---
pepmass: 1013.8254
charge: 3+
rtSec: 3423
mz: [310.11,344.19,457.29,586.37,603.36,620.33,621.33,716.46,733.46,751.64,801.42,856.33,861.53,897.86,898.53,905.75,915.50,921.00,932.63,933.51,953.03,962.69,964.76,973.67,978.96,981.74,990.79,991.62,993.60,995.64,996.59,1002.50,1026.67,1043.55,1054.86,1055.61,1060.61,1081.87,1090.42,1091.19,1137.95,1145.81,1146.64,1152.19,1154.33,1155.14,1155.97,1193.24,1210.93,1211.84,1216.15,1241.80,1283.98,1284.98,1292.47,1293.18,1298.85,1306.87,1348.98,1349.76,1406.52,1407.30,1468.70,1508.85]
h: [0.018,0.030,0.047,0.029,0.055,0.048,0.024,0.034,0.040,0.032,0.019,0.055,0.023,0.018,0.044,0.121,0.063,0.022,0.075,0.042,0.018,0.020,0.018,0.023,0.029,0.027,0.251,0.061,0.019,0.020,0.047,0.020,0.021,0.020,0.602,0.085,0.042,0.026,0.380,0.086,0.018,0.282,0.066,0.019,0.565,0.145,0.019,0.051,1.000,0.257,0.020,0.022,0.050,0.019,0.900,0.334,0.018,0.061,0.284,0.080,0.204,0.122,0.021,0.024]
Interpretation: NNDLYIQAGAGIVSDSDPAKEYQETVNK
Match confidence: 0.90
Mods: none
Chemical formula: C130H203N35O49
Theoretical neutral mass: 3038.4469 Da
Explained intensity: 67%
Cleavages seen: 10 of 27
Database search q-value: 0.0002
Labelled peaks: y13 1508.85; y16^2 +VSD 905.75; y18^2 +GI 990.79; y20^2 +GA 1054.86; y21^2 +A 1090.42; y22^2 +Q 1154.33; y23^2 +I 1210.93; y24^2 +Y 1292.47; y25^2 +L 1348.98; y26^2 +D 1406.52; b3 +NND 344.19; b4 +L 457.29; b5 +Y 620.33; b6 +I 733.46; b7 +Q 861.53; b8 +A 932.63; b10 +GA 1060.61; b6-NH3 716.46; b8-NH3 915.50; b10-NH3 1043.55; b5 iso1 621.33; b8 iso1 933.51

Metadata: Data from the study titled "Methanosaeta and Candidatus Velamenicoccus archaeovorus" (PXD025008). Recorded for this sample: run type: fraction series; organism: Methanosaeta and Candidatus Velamenicoccus archaeovorus (enrichment culture); material: cells; medium: methanogenic medium with limonene as carbon source; extract: 10 000 S pellet (10kS cells); fraction: gel slice 02. Proteins were proteolysed with trypsin. Precursors were fragmented using CID; instrument: LTQ Orbitrap Velos. MS2 resolution: low (0.5 m/z tolerance).